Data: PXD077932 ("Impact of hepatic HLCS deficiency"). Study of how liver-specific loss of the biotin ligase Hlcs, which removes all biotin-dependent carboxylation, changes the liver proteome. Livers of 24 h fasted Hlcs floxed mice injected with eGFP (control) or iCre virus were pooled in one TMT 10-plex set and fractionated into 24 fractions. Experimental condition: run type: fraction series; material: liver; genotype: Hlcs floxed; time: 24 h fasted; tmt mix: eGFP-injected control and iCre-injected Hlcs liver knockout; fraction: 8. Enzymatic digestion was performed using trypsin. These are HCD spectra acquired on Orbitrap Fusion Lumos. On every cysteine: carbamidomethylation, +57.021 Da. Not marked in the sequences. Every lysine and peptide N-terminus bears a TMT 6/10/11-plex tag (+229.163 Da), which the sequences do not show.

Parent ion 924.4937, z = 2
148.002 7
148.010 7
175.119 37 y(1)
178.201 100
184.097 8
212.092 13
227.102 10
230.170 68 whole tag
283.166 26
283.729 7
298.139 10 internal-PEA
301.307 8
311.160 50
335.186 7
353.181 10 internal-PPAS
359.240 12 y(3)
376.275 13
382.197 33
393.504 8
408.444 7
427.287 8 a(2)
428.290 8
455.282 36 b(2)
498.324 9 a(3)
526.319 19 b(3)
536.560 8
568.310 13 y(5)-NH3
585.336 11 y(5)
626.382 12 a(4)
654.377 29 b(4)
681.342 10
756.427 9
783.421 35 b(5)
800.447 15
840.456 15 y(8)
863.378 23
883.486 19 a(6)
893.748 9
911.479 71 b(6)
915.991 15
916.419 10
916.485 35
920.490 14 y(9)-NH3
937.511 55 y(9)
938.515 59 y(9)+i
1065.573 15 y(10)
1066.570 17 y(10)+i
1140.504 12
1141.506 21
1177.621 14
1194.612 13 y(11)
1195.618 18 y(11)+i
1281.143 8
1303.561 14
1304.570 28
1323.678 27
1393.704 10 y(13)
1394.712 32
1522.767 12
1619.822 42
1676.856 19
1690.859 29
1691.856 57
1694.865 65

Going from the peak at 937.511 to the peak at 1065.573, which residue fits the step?
The gap equals 128.062 and corresponds to glutamine (Q), which has a residue mass of 128.059.

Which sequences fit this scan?
  PQAQEQPPASPEALR (prob. 99%)

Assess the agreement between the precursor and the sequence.
Taking 924.4943 as the calculated m/z, the error equals -0.6 ppm.